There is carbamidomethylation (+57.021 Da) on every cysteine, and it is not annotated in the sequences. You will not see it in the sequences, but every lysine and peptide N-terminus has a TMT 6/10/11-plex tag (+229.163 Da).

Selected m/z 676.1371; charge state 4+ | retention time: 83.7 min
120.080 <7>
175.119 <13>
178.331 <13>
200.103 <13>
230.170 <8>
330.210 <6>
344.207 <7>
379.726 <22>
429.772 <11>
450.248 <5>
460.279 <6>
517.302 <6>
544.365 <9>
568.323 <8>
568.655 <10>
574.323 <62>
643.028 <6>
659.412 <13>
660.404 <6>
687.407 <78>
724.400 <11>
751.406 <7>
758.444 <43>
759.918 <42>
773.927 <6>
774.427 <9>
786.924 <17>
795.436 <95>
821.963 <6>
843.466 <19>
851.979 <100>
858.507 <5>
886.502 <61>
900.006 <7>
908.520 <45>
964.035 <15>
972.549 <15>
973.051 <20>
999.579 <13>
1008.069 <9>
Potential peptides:
* MVGGIAQIIAAQEEMLRKER | high
Elemental formula: C111[13C]8H207N31[15N]2O33S2
Error: +0.3 ppm
Intensity explained: 87%
Bonds covered: 11 of 19
Protein match: Talin-1 (TLN1, Q9Y490)
Taxon: Homo sapiens
Observed mass: 2700.519 Da
Order taken from the database: M1-V2, Q12-E19
Labelled peaks: 175.119 = y1, 724.400 = y9++, 759.918 = y10++, 795.436 = y11++, 851.979 = y12++, 568.323 = y12+++, 908.520 = y13++, 972.549 = y14++, 1008.069 = y15++, 460.279 = b2, 517.302 = b3, 574.323 = b4, 687.407 = b5, 758.444 = b6, 886.502 = b7, 999.579 = b8, 751.406 = y10-NH3++, 786.924 = y11-NH3++, 843.466 = y12-NH3++, 900.006 = y13-NH3++, 964.035 = y14-NH3++, 659.412 = a5, 858.507 = a7, 200.103 = int. AQ, 230.170 = tag ion, 568.655 = y12+++ 13C, 973.051 = y14++ 13C

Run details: The sample was obtained from Homo sapiens. The digestion used trypsin. Peptides were fragmented with HCD and the spectra were recorded on Orbitrap Fusion Lumos.